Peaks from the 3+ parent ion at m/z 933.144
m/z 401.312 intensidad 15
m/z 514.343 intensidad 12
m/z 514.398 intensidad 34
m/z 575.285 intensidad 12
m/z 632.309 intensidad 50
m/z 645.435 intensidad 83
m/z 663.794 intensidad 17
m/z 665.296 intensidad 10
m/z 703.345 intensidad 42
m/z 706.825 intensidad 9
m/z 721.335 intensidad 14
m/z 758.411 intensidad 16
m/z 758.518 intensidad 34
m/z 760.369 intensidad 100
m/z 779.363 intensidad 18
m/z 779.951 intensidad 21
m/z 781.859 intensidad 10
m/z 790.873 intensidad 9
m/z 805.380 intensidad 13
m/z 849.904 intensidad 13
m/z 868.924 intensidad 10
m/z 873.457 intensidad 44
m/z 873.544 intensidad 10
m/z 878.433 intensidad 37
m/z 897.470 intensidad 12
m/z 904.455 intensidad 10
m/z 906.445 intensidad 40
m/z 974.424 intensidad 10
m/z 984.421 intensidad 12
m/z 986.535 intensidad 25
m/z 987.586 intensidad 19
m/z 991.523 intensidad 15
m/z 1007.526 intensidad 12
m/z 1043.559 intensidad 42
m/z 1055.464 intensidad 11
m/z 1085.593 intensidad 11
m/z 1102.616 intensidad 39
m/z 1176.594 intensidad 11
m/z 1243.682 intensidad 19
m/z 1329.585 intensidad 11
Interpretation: LSHDTDSEVAMAAIISLGLIGAGTNNAR, 90%
PTMs: none | Chemical formula: C117H197N35O42S | Theoretical neutral mass: 2796.4076 Da | Precursor neutral mass: 2796.410 Da | Order not fixed by the main ion series: L1-V9, M11-I14, S16-L17, T24-R28
Matched peaks:
- y5, 575.285
- y6, 632.309
- y7, 703.345
- b14(2+), 721.335
- y8, 760.369
- b17-H2O(2+), 868.924
- y9, 873.457
- b18(2+), 906.445
- b9, 984.421
- y10, 986.535
- y11, 1043.559
- b10, 1055.464
- y13, 1243.682

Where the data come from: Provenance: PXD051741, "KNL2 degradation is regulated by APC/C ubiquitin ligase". organism=Arabidopsis thaliana. Cleavage enzyme: trypsin. Mass spectrometer used: maXis.